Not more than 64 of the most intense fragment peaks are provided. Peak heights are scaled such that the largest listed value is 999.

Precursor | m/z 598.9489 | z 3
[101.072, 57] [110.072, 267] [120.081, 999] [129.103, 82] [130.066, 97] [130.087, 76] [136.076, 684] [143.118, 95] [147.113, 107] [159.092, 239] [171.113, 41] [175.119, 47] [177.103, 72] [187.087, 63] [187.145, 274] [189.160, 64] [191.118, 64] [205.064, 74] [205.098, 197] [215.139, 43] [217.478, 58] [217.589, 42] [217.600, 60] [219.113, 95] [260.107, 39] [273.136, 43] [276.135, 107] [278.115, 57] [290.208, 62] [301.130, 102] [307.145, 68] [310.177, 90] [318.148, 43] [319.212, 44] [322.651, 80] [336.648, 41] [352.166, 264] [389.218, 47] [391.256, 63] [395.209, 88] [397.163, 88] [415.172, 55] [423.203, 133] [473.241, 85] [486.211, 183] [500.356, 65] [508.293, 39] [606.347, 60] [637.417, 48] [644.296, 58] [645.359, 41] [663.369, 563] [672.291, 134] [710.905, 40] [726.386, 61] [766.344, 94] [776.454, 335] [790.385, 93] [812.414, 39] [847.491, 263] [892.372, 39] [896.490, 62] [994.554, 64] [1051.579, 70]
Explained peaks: 147.113 = y1 +K, 310.177 = y2 +Y, 473.241 = y3 +Y, 790.385 = y6 +GM[Oxidation]I, 301.130 = b2 +HY, 415.172 = b3 +N, 486.211 = b4 +A, 672.291 = b5 +W, 336.648 = b5²⁺, 892.372 = b7 +YG, 129.103 = y1-H2O, 130.087 = y1-NH3, 726.386 = y6-CH4SO, 896.490 = y8-CH4SO, 397.163 = b3-H2O, 273.136 = a2, 644.296 = a5, 318.148 = int LGM[Oxidation], 110.072 = H immonium, 136.076 = Y immonium, 159.092 = W immonium
Interpretation: HYNAWYGLGM[Oxidation]IYYK
Probability: 0.99
Mods: oxidation on M10
Molecular formula: C87H115N19O21S
Cleavages seen: 9 of 13
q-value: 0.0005
From protein: Cell division cycle protein 27 homolog (CDC27, P30260)
Residues: 634-647
Taxon: Homo sapiens
Measured neutral mass: 1793.825 Da

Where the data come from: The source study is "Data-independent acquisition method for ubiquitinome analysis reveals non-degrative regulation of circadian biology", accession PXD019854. The sample derives from Homo sapiens. Sample conditions: strain: U2OS; material: cells; treatment: MG132 (proteasome inhibitor); dose: 10 µM; time: 4 h; medium: DMEM with 10% fetal bovine serum; extract: diGly (K-ε-GG) antibody enrichment; fraction: pool P2. The digest was prepared with trypsin. Precursors were fragmented using HCD; instrument: Q Exactive.